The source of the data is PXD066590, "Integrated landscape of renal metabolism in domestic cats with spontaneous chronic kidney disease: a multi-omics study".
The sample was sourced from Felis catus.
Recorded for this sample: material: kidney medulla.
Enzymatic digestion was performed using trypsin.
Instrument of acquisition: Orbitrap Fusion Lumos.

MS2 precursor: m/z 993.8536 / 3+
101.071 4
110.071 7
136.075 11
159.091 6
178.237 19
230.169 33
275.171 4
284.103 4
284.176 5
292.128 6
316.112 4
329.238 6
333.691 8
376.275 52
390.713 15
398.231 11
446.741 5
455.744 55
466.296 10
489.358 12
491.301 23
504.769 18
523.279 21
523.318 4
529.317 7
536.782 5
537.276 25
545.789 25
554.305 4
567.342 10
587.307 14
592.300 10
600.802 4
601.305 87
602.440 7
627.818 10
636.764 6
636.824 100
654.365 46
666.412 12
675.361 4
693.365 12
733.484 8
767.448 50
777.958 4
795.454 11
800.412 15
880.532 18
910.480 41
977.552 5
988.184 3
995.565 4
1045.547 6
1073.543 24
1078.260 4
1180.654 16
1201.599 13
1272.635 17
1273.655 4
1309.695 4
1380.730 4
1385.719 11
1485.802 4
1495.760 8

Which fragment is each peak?
376.275 is y(1), 491.301 is y(2), 654.365 is y(3), 767.448 is y(4), 880.532 is y(5), 1180.654 is y(7), 1309.695 is y(8), 1380.730 is y(9), 1495.760 is y(10), 329.238 is b(1), 466.296 is b(2), 567.342 is b(3), 284.176 is b(3)²⁺, 666.412 is b(4), 795.454 is b(5), 398.231 is b(5)²⁺, 910.480 is b(6), 455.744 is b(6)²⁺, 1073.543 is b(7), 537.276 is b(7)²⁺, 1201.599 is b(8), 601.305 is b(8)²⁺, 1272.635 is b(9), 636.824 is b(9)²⁺, 1385.719 is b(10), 693.365 is b(10)²⁺, 800.412 is b(12)²⁺, 977.552 is y(6)-NH3, 275.171 is b(3)-H2O²⁺, 446.741 is b(6)-H2O²⁺, 592.300 is b(8)-H2O²⁺, 627.818 is b(9)-H2O²⁺, 1045.547 is a(7), 988.184 is p-NH3³⁺, 292.128 is internal YQ, 316.112 is internal DAE, 101.071 is immonium Q, 110.071 is immonium H, 136.075 is immonium Y, 159.091 is immonium W, 230.169 is whole tag

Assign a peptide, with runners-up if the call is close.
- (tmt)-VHTVEDYQAIVDAEWNILYDK(tmt) (very high, 99%)

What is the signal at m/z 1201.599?
The peak at m/z 1201.599 is the ion b(8), which here means the first 8 residues (VHTVEDYQ), charge 1+.

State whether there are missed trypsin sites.
Missed sites: 0.

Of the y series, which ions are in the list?
y1, y2, y3, y4, y5, y7, y8, y9 and y10.

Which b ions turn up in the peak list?
b1, b2, b3, b4, b5, b6, b7, b8, b9, b10 and b12.